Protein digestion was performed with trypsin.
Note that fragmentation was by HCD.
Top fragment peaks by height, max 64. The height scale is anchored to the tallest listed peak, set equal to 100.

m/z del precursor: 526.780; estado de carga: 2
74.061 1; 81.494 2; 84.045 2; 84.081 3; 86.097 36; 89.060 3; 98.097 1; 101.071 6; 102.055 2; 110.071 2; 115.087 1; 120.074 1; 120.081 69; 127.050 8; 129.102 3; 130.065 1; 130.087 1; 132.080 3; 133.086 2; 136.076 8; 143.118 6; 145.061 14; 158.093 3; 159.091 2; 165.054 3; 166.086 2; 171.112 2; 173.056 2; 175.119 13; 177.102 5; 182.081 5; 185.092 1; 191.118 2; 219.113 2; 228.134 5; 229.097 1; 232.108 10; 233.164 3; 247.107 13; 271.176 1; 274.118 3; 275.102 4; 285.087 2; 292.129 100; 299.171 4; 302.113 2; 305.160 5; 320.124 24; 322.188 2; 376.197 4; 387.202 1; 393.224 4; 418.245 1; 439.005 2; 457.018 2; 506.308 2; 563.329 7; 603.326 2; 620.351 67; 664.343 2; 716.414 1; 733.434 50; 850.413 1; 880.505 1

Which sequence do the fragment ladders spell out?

Precursor: m/z 526.780; charge: 2+; neutral mass: 1051.545 Da.

y-ion ladder, read starting at the C-terminus, from H2O plus a proton (19.018):
y1 175.119: +156.101 = R
y2 322.188: +147.069 = F
y3 393.224: +71.036 = A
y4 506.308: +113.084 = L/I
y5 563.329: +57.021 = G
y6 620.351: +57.022 = G
y7 733.434: +113.083 = L/I
y8 880.505: +147.071 = F
MH+ minus the last y ion: 172.05 = D with the terminal +57.02

The b series is read from the N-terminus and starts from a proton (1.007):
b1 173.056: +172.049 = D with the terminal +57.02
b2 320.124: +147.068 = F

The matching peptide is [+57.0215]-DFLGGLAFR; 1051.545 Da is its calculated mass. Caveat: nothing in these steps tells L from I.

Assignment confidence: highly likely
Labelled peaks: imm L/I = 86.097, imm F = 120.081, int. LG-CO = 143.118, a1 = 145.061, y1-NH3 = 158.093, int. LG = 171.112, b1 = 173.056, y1 = 175.119, int. AF-CO = 191.118, int. AF = 219.113, int. LGG = 228.134, a2 = 292.129, int. GGLA = 299.171, b2-H2O = 302.113, y2-NH3 = 305.160, b2 = 320.124, y2 = 322.188, y3-NH3 = 376.197, y3 = 393.224, y4 = 506.308, y5 = 563.329, y6-NH3 = 603.326, y6 = 620.351, y7-NH3 = 716.414, y7 = 733.434, y8 = 880.505